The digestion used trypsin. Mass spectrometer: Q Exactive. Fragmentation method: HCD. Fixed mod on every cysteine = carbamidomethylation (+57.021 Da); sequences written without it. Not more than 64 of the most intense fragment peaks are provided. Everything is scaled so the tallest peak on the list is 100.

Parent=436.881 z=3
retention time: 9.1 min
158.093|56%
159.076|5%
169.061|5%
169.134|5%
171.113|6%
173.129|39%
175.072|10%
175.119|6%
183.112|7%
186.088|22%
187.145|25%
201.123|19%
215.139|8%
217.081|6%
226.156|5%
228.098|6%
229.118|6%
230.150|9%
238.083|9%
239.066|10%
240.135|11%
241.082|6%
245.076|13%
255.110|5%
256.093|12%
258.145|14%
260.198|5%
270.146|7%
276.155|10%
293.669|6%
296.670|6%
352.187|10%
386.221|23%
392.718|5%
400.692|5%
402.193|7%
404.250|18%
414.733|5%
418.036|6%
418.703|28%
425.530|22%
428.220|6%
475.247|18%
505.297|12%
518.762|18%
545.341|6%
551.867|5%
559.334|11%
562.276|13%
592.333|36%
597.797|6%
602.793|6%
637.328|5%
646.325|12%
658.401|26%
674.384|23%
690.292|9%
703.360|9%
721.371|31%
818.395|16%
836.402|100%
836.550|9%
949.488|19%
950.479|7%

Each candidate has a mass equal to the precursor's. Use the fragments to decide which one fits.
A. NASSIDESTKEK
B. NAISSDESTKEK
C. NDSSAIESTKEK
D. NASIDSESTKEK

A fits best.

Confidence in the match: secure
Peaks accounted for: 276.155 is y2+ | 404.250 is y3+ | 505.297 is y4+ | 592.333 is y5+ | 296.670 is y5++ | 721.371 is y6+ | 836.402 is y7+ | 418.703 is y7++ | 949.488 is y8+ | 475.247 is y8++ | 518.762 is y9++ | 562.276 is y10++ | 597.797 is y11++ | 186.088 is b2+ | 258.145 is y2-H2O+ | 703.360 is y6-H2O+ | 352.187 is y6-H2O++ | 818.395 is y7-H2O+ | 169.061 is b2-NH3+ | 255.110 is b3-H2O+ | 256.093 is b3-NH3+ | 158.093 is a2+ | 159.076 is AS internal | 173.129 is SI-CO internal | 175.072 is SS internal | 183.112 is SI-H2O internal | 201.123 is SI internal | 217.081 is ES internal | 229.118 is ID internal | 230.150 is TK internal | 245.076 is DE internal